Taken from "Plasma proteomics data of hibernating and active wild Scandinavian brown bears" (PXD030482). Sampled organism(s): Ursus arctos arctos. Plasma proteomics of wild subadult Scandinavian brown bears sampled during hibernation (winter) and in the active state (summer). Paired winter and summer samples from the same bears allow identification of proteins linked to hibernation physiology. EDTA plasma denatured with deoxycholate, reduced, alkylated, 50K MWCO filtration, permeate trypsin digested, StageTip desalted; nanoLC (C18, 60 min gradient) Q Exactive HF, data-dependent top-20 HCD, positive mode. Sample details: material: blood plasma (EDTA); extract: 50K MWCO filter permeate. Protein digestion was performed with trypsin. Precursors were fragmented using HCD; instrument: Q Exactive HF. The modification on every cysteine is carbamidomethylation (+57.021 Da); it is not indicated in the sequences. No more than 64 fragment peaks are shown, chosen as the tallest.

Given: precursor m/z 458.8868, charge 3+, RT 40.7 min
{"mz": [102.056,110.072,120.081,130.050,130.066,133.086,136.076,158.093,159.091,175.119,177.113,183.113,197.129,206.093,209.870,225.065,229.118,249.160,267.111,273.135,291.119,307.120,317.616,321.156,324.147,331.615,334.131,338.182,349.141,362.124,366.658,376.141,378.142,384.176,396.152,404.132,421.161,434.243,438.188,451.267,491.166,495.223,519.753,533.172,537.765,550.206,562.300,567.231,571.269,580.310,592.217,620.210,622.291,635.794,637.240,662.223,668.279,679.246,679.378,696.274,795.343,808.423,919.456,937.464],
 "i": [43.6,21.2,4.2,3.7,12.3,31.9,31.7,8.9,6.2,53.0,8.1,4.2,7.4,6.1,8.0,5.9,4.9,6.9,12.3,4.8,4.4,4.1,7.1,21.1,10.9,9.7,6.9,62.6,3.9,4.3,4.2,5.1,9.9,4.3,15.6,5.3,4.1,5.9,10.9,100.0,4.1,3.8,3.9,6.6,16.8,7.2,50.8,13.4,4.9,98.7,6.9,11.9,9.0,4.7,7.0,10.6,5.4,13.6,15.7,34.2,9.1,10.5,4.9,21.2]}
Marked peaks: 175.12 -> y1 +R, 338.18 -> y2 +Y, 451.27 -> y3 +L, 580.31 -> y4 +E, 679.38 -> y5 +V, 808.42 -> y6 +E, 937.46 -> y7 +E, 537.77 -> y8(2+) +H, 438.19 -> b3 +NWH, 567.23 -> b4 +E, 696.27 -> b5 +E, 795.34 -> b6 +V, 158.09 -> y1-NH3, 321.16 -> y2-NH3, 434.24 -> y3-NH3, 562.30 -> y4-H2O, 919.46 -> y7-H2O, 622.29 -> y9-NH3(2+), 421.16 -> b3-NH3, 550.21 -> b4-NH3, 679.25 -> b5-NH3, 273.14 -> a2, 668.28 -> a5, 229.12 -> int. EV, 267.11 -> int. HE, 324.15 -> int. WH, 378.14 -> int. HEE-H2O, 396.15 -> int. HEE, 495.22 -> int. HEEV, 102.06 -> imm(E), 110.07 -> imm(H), 136.08 -> imm(Y), 159.09 -> imm(W)
Peptide call: NWHEEVELYR
Conf.: near certain, 99%
Formula: C62H87N17O19
Theoretical neutral mass: 1373.6364 Da
Matched intensity: 77%
Protein match: Apolipoprotein A-I (APOA1, A0A452S0P0)
Residues whose order the peaks leave open: N1-W2